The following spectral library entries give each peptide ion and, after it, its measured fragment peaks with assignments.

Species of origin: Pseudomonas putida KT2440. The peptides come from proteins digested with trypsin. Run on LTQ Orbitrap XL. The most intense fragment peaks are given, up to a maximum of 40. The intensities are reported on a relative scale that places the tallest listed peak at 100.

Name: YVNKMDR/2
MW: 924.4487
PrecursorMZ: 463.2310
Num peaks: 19
70.066 3
72.081 27 immonium V
86.097 7
110.071 6
129.102 6
136.075 100 immonium Y
175.118 27 y1
187.143 3
235.143 91 a2
263.138 16 b2
323.651 4 y5-NH3 2+
332.164 23 y5 2+
381.698 17 y6 2+
421.184 17 y3
454.720 1 precursor-NH3 2+
549.280 14 y4
646.292 7 y5-NH3
663.321 75 y5
762.393 9 y6
Estimated probability: 99%

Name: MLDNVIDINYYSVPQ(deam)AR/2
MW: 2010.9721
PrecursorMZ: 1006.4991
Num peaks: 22
159.092 12
175.118 12 y1
207.113 12
217.137 18 a2
235.109 12
246.155 6 y2
329.145 14 internal DNV
442.228 6 internal LDNV
472.253 100 y4
474.202 19 b4
521.083 19
573.269 45 b5
780.358 13
821.417 19 y7
984.470 13 y8
1069.629 20
1098.523 80 y9
1211.584 32 y10
1212.620 19
1326.631 88 y11
1439.717 96 y12
1512.843 12
Estimated probability: 90%